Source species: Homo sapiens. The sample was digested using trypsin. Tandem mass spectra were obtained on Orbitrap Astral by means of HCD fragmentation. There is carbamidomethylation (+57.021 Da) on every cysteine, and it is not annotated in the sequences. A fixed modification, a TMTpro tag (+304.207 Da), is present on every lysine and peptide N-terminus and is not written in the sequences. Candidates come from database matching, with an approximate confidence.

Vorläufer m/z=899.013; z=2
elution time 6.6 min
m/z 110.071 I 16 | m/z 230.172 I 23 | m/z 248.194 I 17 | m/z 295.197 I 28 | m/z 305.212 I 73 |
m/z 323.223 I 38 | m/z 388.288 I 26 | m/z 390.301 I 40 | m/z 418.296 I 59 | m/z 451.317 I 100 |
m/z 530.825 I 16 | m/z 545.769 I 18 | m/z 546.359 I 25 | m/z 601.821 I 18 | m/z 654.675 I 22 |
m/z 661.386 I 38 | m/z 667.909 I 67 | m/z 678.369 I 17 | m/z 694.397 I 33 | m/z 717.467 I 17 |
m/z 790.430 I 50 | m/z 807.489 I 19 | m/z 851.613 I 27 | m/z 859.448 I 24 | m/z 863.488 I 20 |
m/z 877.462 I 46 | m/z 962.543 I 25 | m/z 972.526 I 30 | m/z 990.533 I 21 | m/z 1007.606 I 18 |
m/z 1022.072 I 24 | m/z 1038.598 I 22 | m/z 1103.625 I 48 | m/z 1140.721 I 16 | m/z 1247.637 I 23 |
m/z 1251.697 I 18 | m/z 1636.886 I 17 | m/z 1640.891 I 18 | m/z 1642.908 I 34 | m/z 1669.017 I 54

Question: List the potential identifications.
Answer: IQDESLINEK (prob. 99%)

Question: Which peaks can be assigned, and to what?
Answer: y1 451.32, intact tag 305.21, b1 418.30, b4 790.43, b7 1103.63, b5 877.46, a1 390.30, b3 661.39, y3 694.40, b6-H2O 972.53, a6 962.54, b2 546.36, b5-H2O 859.45, b6 990.53, y4 807.49, y6 1007.61, y8 1251.70

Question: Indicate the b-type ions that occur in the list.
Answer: b1, b2, b3, b4, b5, b6 and b7.